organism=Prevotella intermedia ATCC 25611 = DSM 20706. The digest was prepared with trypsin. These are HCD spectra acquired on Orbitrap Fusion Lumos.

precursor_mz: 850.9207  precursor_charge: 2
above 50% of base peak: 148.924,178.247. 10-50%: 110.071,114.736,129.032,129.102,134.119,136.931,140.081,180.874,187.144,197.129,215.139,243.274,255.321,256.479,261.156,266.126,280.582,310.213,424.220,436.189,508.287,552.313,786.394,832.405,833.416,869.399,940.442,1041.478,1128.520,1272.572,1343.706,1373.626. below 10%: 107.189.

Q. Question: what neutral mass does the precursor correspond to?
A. The calculation (m/z − 1.00728) × 2 returns 1699.827 Da.

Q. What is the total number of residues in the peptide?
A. A total of 16 residues.

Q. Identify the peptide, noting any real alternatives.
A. LTLTGSSTASDDKYNK (prob. 99%)

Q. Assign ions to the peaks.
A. 261.156 y2; 424.220 y3; 552.313 y4; 869.399 y7; 940.442 y8; 1041.478 y9; 1128.520 y10; 1272.572 y12; 1373.626 y13; 215.139 b2; 129.102 y1-H2O; 197.129 b2-H2O; 310.213 b3-H2O; 187.144 a2

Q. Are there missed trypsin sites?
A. Total missed: 1 (after K13).

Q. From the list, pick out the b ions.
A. b2.